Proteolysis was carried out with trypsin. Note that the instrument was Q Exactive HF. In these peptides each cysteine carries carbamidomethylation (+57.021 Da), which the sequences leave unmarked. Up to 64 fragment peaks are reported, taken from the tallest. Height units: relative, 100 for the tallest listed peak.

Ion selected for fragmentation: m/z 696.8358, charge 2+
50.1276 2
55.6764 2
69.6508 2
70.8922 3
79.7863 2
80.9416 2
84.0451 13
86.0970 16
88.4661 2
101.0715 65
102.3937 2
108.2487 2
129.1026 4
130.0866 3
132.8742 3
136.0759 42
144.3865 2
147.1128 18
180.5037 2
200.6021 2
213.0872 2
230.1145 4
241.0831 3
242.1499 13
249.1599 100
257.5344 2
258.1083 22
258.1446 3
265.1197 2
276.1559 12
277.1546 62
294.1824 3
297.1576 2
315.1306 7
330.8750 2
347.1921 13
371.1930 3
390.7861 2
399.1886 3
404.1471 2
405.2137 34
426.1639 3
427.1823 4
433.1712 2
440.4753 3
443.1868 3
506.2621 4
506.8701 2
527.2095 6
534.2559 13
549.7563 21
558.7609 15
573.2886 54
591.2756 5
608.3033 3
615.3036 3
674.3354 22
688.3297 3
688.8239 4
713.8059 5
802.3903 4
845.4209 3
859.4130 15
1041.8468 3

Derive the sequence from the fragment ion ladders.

The precursor m/z of 696.8358 at charge 2+ translates to a neutral mass of 1391.657 Da.

y series from the C-terminal end, starting value H2O + H+ (19.018):
y1 147.1128: +128.0950 = K
y2 276.1559: +129.0431 = E
y3 347.1921: +71.0362 = A
y5 573.2886: +226.0965 = a gap, perhaps E + P
y6 674.3354: +101.0468 = T
y7 802.3903: +128.0549 = Q
y8 859.4130: +57.0227 = G
Delta mass, final y ion to intact peptide (MH+): 533.25 = unidentified residues

We read the b series from the N-terminus, starting from a proton (1.007):
b2 277.1546: +276.1473 = a gap, perhaps L/I + Y
b3 405.2137: +128.0591 = Q
b4 534.2559: +129.0422 = E
b5 591.2756: +57.0197 = G

The steps fix (276.1473 Da)QEGQT(226.0965 Da)AEK, where a mass stands for residues that they leave open.

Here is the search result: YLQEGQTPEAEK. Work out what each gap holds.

276.1473 = YL (calculated 276.147)
226.0965 = PE (calculated 226.095)
The peptide's calculated mass is 1391.657 Da.

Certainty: 99%
Marked peaks: [(84.0451, "E-H2O immonium"), (86.0970, "L/I immonium"), (101.0715, "Q immonium"), (129.1026, "y1-H2O"), (130.0866, "y1-NH3"), (136.0759, "Y immonium"), (147.1128, "y1"), (230.1145, "int. QT"), (242.1499, "int. LQ"), (249.1599, "a2"), (258.1083, "int. QE"), (258.1446, "y2-H2O"), (276.1559, "y2"), (277.1546, "b2"), (315.1306, "int. QEG"), (347.1921, "y3"), (371.1930, "int. LQE"), (399.1886, "int. TPEA"), (405.2137, "b3"), (427.1823, "int. PEAE"), (443.1868, "int. QEGQ"), (506.2621, "a4"), (534.2559, "b4"), (549.7563, "y10-H2O²⁺"), (558.7609, "y10²⁺"), (573.2886, "y5"), (591.2756, "b5"), (615.3036, "y11²⁺"), (674.3354, "y6"), (802.3903, "y7"), (859.4130, "y8")]